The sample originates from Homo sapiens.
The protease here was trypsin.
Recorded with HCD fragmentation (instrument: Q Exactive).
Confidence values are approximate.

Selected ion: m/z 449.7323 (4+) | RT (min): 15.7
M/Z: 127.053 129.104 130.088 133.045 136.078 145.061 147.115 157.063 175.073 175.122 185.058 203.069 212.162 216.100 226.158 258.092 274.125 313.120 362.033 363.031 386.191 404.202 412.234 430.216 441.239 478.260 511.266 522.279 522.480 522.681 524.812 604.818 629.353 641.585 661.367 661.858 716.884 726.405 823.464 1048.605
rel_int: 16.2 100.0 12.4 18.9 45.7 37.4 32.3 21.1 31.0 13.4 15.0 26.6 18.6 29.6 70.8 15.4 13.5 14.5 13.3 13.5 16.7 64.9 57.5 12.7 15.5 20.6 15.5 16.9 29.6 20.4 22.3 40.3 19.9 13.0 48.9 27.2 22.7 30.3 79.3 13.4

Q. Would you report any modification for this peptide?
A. Yes: carbamidomethylation on C7 and carbamidomethylation on C15.

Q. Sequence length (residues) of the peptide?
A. The peptide has 16 residues.

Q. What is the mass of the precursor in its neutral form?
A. 1794.900 Da, found by subtracting 1.00728 from the m/z and multiplying the difference by 4.

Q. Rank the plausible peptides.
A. GSDSQLC[+57.0215]PKPPPKPC[+57.0215]K (0.99)

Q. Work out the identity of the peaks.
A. 147.12 -> y1 +K; 404.20 -> y3 +PC[+57.0215]; 629.35 -> y5 +PK; 726.41 -> y6 +P; 823.46 -> y7 +P; 412.23 -> y7^2; 1048.61 -> y9 +PK; 524.81 -> y9^2; 604.82 -> y10^2 +C[+57.0215]; 661.37 -> y11^2 +L; 441.24 -> y11^3; 145.06 -> b2 +GS; 129.10 -> y1-18; 130.09 -> y1-17; 386.19 -> y3-18; 716.88 -> y12-17^2; 127.05 -> b2-18; 175.07 -> internal-SD-28; 185.06 -> internal-SD-18; 203.07 -> internal-SD; 216.10 -> internal-SQ; 226.16 -> internal-PK; 258.09 -> internal-C[+57.0215]P; 274.13 -> internal-LC[+57.0215]; 133.05 -> imm. C(cam)

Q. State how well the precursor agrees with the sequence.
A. The error is +13.6 ppm, given a calculated m/z of 449.7262.

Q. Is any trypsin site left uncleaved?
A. No missed sites.

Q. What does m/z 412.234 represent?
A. m/z 412.234, ion y7^2, the last 7 residues (PPPKPCK), charge 2+.

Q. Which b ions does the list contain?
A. b2.